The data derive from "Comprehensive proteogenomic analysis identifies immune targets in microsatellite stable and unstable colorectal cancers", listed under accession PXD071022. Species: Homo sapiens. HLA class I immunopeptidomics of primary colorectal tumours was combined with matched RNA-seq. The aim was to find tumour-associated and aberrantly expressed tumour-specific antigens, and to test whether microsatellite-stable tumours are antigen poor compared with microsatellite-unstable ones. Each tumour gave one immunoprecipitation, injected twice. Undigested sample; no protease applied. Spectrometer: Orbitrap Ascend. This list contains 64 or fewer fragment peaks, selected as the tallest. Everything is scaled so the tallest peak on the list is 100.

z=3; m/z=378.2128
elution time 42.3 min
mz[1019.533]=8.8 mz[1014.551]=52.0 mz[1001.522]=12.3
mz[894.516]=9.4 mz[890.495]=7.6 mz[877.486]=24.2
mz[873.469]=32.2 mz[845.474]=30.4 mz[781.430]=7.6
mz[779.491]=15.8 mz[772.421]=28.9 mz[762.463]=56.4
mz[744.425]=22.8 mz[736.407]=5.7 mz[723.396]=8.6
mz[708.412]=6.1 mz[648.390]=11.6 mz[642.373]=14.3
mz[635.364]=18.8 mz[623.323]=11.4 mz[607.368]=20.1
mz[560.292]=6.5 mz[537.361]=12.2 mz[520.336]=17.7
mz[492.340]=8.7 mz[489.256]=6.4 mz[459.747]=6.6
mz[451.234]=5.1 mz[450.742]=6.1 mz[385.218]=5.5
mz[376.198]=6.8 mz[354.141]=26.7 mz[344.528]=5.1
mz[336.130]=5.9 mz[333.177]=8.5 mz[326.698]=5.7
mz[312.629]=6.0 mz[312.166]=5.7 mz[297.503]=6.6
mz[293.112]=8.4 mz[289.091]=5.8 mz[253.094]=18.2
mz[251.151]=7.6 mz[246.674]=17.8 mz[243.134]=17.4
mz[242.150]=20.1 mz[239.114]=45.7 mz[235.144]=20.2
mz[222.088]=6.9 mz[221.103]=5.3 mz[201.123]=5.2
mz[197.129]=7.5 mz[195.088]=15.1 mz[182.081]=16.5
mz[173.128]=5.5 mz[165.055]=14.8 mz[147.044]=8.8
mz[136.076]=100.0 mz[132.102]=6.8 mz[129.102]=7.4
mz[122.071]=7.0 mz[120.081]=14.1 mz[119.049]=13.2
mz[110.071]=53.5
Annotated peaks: y1+ = 132.102; y6+ = 779.491; y7+ = 894.516; y8+++ = 344.528; b2+ = 239.114; b3+ = 354.141; b5+ = 623.323; b5++ = 312.166; b6+ = 736.407; b7+ = 873.469; b8+ = 1001.522; y2-H2O+ = 242.150; y2-NH3+ = 243.134; y6-NH3+ = 762.463; y7-NH3+ = 877.486; y8-NH3+ = 1014.551; b2-H2O+ = 221.103; b3-H2O+ = 336.130; a6+ = 708.412; a7+ = 845.474; internal DLR = 385.218; internal LRIH = 520.336; H immonium = 110.071
Rank 1: THDLRIHQL [very strong, 99%]
Mods: none | Elemental formula: C49H81N17O14 | Error: +1.5 ppm | Bonds covered: 7 of 8 | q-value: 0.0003 | Species: Homo sapiens | Stretches of unproven order: L4-R5